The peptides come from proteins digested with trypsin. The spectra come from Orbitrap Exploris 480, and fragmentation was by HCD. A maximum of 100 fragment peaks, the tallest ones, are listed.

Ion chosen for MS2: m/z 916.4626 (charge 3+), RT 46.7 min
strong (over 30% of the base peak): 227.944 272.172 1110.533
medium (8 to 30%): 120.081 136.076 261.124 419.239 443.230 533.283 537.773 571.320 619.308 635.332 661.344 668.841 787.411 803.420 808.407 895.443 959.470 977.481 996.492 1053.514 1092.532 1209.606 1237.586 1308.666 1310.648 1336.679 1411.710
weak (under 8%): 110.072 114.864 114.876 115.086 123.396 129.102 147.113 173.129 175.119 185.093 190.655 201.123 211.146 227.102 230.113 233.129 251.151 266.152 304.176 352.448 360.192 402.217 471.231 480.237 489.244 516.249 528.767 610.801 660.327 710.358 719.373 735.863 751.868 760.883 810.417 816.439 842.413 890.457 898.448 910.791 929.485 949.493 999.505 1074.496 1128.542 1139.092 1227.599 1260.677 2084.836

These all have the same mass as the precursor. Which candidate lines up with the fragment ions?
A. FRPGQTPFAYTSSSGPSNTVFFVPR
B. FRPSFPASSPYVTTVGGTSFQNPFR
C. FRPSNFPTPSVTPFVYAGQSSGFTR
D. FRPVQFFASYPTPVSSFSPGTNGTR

Candidate B, FRPSFPASSPYVTTVGGTSFQNPFR. Matches (b and y ions) = 3 for A, 25 for B, 3 for C and 4 for D.

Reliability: almost certain
Ions assigned: y1 +R at 175.12 | y3 +PF at 419.24 | y4 +N at 533.28 | y5 +Q at 661.34 | y6 +F at 808.41 | y7 +S at 895.44 | y8 +T at 996.49 | y9 +G at 1053.51 | y10 +G at 1110.53 | y11 +V at 1209.61 | y12 +T at 1310.65 | y13 +T at 1411.71 | b2 +FR at 304.18 | b5 +PSF at 635.33 | b7 +PA at 803.42 | b7++ at 402.22 | b8 +S at 890.46 | b9 +S at 977.48 | b9++ at 489.24 | b10++ +P at 537.77 | b11 +Y at 1237.59 | b11++ at 619.31 | b12 +V at 1336.68 | b12++ at 668.84 | b13++ +T at 719.37 | y4-NH3 at 516.25 | y10-H2O at 1092.53 | y19-H2O++ at 999.51 | b4-NH3 at 471.23 | b9-H2O at 959.47 | b9-H2O++ at 480.24 | b10-H2O++ at 528.77 | b11-NH3++ at 610.80 | b12-NH3++ at 660.33 | b13-H2O++ at 710.36 | b14-H2O++ at 760.88 | b15-H2O++ at 810.42 | a9 at 949.49 | precursor-NH3+++ at 910.79 | VT-CO internal at 173.13 | PS internal at 185.09 | VT internal at 201.12 | PY-CO internal at 233.13 | PY internal at 261.12 | PYV internal at 360.19 | immonium F at 120.08 | immonium Y at 136.08